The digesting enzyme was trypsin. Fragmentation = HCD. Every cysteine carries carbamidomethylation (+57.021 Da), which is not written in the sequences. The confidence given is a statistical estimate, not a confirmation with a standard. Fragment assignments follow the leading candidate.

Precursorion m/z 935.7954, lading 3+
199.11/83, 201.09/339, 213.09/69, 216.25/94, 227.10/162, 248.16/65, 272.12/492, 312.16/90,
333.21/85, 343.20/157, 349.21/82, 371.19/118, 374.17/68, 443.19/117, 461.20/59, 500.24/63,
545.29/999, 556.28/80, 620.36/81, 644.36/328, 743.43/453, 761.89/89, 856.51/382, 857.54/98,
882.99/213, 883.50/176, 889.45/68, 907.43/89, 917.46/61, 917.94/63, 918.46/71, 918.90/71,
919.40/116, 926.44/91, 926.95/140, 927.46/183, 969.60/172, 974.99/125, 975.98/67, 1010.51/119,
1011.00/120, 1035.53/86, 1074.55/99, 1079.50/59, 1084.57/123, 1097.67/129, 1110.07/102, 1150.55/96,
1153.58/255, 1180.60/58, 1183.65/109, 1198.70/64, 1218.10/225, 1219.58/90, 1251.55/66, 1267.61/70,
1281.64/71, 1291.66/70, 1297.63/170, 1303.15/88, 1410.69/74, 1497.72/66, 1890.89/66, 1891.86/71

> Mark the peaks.
y5 at 545.29, b3 at 272.12, y7 at 743.43, y8 at 856.51, b2 at 201.09, y6 at 644.36, y22^2 at 1153.58, y23^2 at 1218.10, y9 at 969.60, a4 at 343.20, y11 at 1097.67, y18^2 at 974.99, y19^2 at 1010.51, b4 at 371.19, b18^2+i at 919.40, y21^2 at 1110.07, y20^2 at 1074.55, VPD internal at 312.16, y25^2 at 1303.15, y3 at 333.21, b18^2 at 918.90, PD internal at 213.09, y12 at 1198.70, b5 at 500.24

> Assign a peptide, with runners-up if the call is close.
AEAVESAQAGDRCDFTGALIVVPDVSK 99%

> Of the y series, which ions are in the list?
y3, y5, y6, y7, y8, y9, y11, y12, y18, y19, y20, y21, y22, y23 and y25.

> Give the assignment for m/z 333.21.
The identity of the m/z 333.21 peak is y3: the last 3 residues (VSK), charge 1+.

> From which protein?
DNA replication licensing factor MCM6 (Mcm6, P97311), residues 230 to 256.

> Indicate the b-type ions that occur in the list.
b2, b3, b4, b5 and b18.